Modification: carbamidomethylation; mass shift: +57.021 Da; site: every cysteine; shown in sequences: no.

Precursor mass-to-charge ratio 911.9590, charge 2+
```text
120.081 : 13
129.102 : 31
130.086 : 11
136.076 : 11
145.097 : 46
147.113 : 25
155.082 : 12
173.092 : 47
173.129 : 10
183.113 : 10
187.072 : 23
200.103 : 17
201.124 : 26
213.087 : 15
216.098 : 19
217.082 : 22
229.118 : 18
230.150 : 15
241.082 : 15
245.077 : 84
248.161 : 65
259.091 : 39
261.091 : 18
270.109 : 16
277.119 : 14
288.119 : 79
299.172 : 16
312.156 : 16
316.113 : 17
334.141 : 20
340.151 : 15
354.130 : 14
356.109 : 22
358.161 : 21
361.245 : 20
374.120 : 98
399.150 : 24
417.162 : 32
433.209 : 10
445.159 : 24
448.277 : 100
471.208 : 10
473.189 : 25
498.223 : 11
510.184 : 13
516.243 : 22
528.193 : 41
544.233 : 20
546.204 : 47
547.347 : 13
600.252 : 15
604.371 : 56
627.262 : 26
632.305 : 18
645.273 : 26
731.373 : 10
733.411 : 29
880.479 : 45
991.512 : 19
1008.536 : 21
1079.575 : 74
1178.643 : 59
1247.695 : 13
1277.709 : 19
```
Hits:
1) TADEEVVAQFEGVSITK [high]
PTMs: none; Error: +2.1 ppm; Intensity explained: 87%; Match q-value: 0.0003; Organism: Treponema denticola
Ion assignments:
```text
120.081 : 13 "F immonium"
129.102 : 31 "y1-H2O"
130.086 : 11 "y1-NH3"
136.076 : 11 "?"
145.097 : 46 "a2"
147.113 : 25 "y1"
155.082 : 12 "b2-H2O"
173.092 : 47 "b2"
173.129 : 10 "internal SI-CO"
183.113 : 10 "internal SI-H2O"
187.072 : 23 "internal AD"
200.103 : 17 "internal AQ"
201.124 : 26 "internal SI"
213.087 : 15 "?"
216.098 : 19 "?"
217.082 : 22 "internal DE-CO"
229.118 : 18 "internal EV"
230.150 : 15 "y2-H2O"
241.082 : 15 "internal EE-H2O"
245.077 : 84 "internal DE"
248.161 : 65 "y2"
259.091 : 39 "internal EE"
261.091 : 18 "?"
270.109 : 16 "b3-H2O"
277.119 : 14 "internal FE"
288.119 : 79 "b3"
299.172 : 16 "internal VAQ"
312.156 : 16 "?"
316.113 : 17 "internal ADE"
334.141 : 20 "internal FEG"
340.151 : 15 "internal EEV-H2O"
354.130 : 14 "?"
356.109 : 22 "internal DEE-H2O"
358.161 : 21 "internal EEV"
361.245 : 20 "y3"
374.120 : 98 "internal DEE"
399.150 : 24 "b4-H2O"
417.162 : 32 "b4"
433.209 : 10 "internal FEGV"
445.159 : 24 "internal ADEE"
448.277 : 100 "y4"
471.208 : 10 "?"
473.189 : 25 "internal DEEV"
498.223 : 11 "?"
510.184 : 13 "?"
516.243 : 22 "?"
528.193 : 41 "b5-H2O"
544.233 : 20 "?"
546.204 : 47 "b5"
547.347 : 13 "y5"
600.252 : 15 "?"
604.371 : 56 "y6"
627.262 : 26 "b6-H2O"
632.305 : 18 "?"
645.273 : 26 "b6"
731.373 : 10 "?"
733.411 : 29 "y7"
880.479 : 45 "y8"
991.512 : 19 "y9-NH3"
1008.536 : 21 "y9"
1079.575 : 74 "y10"
1178.643 : 59 "y11"
1247.695 : 13 "?"
1277.709 : 19 "y12"
```

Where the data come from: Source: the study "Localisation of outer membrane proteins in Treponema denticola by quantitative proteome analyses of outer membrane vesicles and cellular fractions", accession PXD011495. The sample was taken from Treponema denticola ATCC 35405. Recorded for this sample: strain: ATCC 35405. Cleaved with trypsin. Spectra were recorded on Q Exactive using HCD fragmentation.